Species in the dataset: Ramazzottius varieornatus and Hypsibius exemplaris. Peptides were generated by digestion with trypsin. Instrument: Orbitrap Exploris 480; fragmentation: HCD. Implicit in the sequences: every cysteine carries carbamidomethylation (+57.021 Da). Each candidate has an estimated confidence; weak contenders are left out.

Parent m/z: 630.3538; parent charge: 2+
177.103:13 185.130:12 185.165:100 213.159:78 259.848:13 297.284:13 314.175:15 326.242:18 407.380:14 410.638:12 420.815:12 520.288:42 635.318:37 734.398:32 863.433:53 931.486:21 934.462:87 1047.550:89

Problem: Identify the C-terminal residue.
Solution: That is arginine (R).

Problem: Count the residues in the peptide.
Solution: It has 11 residues.

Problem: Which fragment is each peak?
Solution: 520.288 [y4], 635.318 [y5], 734.398 [y6], 863.433 [y7], 934.462 [y8], 1047.550 [y9], 213.159 [b2], 326.242 [b3], 185.165 [a2], 185.130 [int. LA]

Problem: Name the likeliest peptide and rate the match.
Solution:
1) LVLAEVDTFPR - firm